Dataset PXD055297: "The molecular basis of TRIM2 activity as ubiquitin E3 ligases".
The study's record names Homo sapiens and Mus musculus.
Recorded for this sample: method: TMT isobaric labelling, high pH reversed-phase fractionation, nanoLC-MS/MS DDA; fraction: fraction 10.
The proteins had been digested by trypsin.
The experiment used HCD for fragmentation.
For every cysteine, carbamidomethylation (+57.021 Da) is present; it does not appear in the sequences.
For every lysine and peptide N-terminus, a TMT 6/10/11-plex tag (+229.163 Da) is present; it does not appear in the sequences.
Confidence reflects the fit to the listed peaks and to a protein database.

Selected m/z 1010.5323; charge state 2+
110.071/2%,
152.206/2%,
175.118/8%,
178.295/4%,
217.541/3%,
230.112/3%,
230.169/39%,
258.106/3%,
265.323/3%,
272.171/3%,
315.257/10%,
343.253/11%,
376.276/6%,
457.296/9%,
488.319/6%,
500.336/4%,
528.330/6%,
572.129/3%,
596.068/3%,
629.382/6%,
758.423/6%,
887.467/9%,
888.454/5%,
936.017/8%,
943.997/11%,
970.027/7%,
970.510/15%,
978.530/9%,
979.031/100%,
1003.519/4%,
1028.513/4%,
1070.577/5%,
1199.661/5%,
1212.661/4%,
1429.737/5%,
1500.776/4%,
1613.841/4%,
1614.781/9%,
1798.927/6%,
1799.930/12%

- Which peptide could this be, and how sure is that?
  LNATEEM(+15.99)LQQELLSR
Match probability: 0.99

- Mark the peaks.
  175.118: y1; 230.169: cleaved tag; 315.257: a1; 343.253: b1; 457.296: b2; 488.319: y4; 500.336: a3; 528.330: b3; 629.382: b4; 758.423: b5; 887.467: b6; 978.530: p-CH4SO²⁺

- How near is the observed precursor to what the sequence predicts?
  Taking 1010.5327 as the calculated m/z, the error equals -0.4 ppm.